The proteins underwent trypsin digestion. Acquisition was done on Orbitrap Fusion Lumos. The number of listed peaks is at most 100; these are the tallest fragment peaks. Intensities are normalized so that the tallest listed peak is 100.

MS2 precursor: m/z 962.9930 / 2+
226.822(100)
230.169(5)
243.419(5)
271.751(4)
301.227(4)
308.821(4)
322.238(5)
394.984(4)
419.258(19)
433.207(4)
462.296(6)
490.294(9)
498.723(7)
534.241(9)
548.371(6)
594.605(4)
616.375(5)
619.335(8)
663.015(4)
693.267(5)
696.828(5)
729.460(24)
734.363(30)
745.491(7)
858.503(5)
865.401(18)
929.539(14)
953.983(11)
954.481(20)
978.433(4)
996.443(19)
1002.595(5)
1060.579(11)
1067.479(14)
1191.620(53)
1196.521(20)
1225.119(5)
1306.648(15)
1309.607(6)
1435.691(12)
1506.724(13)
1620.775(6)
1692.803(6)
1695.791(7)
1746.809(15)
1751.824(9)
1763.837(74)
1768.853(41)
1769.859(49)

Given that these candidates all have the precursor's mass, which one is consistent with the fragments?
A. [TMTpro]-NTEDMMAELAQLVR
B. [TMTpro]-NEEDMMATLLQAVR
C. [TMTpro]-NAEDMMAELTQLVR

C fits best. The b and y ion matches total 2 for A, 3 for B and 18 for C.

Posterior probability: 99%
Annotation: y5 = 616.375, y6 = 729.460, y7 = 858.503, y8 = 929.539, y9 = 1060.579, y10 = 1191.620, y11 = 1306.648, y12 = 1435.691, y13 = 1506.724, b1 = 419.258, b2 = 490.294, b3 = 619.335, b4 = 734.363, b5 = 865.401, b6 = 996.443, b7 = 1067.479, b8 = 1196.521, b9 = 1309.607, b6-H2O = 978.433, a2 = 462.296, precursor-H2O 2+ = 953.983, precursor-NH3 2+ = 954.481